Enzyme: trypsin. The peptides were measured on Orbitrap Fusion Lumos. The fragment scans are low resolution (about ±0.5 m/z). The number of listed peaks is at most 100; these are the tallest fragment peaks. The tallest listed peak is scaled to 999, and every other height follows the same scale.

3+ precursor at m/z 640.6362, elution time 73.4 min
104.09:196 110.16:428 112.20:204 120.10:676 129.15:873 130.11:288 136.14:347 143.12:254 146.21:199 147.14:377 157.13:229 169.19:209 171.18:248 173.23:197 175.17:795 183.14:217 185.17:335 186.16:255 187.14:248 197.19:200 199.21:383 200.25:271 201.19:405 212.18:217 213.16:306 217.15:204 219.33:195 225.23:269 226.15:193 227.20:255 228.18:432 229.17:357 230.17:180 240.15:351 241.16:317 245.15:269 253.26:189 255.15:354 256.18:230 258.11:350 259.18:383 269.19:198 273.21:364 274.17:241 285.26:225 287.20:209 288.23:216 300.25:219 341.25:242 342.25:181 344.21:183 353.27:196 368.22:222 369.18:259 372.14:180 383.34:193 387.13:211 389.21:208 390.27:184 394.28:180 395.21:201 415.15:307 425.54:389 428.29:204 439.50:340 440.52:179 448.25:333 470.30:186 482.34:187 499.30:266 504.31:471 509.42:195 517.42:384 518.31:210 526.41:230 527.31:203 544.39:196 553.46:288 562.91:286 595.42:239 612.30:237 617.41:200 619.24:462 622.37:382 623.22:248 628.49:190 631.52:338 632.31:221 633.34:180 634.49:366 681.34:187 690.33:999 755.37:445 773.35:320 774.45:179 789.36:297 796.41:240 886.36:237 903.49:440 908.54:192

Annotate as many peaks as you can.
{"690.33": "y(7)", "175.17": "y(1)", "504.31": "y(5)", "619.24": "y(6)", "755.37": "b(6)-H2O", "903.49": "y(9)", "228.18": "y(2)-H2O", "259.18": "a(2)", "773.35": "b(6)", "415.15": "b(3)", "789.36": "y(8)", "157.13": "y(1)-H2O", "287.20": "b(2)", "395.21": "y(8) 2+", "269.19": "b(2)-H2O", "104.09": "imm. M", "390.27": "y(4)", "774.45": "b(6) M+1"}

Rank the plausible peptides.
1) [Acetyl]-MIQEQTMLNVADNSGAR (99%)